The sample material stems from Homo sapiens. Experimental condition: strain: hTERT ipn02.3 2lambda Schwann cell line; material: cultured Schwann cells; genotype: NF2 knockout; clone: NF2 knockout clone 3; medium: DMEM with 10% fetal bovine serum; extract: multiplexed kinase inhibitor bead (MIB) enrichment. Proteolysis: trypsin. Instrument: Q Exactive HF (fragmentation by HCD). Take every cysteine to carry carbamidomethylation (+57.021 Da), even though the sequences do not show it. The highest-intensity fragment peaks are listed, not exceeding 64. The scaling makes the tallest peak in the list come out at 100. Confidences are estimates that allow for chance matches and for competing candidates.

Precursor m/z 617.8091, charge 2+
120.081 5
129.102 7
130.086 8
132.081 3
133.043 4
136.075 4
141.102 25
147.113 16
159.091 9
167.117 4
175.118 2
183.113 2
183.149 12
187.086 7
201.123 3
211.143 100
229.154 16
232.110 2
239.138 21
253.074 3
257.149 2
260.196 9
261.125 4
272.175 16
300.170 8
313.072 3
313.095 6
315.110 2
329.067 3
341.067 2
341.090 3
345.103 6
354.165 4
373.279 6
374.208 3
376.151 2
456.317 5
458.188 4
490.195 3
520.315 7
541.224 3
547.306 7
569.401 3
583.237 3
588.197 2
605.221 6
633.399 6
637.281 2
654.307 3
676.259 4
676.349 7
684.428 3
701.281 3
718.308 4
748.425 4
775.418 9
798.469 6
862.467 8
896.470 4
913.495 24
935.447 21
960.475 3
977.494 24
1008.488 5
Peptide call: LWCVETGEIK (confidence 99%)
Elemental formula: C55H87N13O17S | Calculated monoisotopic mass: 1233.6064 Da | Mass error: -2.2 ppm | Bond coverage: 6 of 9 | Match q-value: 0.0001 | Protein's organism: Homo sapiens | Measured neutral mass: 1233.604 Da | Stretches of unproven order: L1-W2, T6-E8
Assignments:
* 147.113 = y1
* 260.196 = y2
* 547.306 = y5
* 676.349 = y6
* 775.418 = y7
* 935.447 = y8
* 300.170 = b2
* 129.102 = y1-H2O
* 130.086 = y1-NH3
* 272.175 = a2
* 490.195 = internal CVET
* 133.043 = C(cam) immonium
* 159.091 = W immonium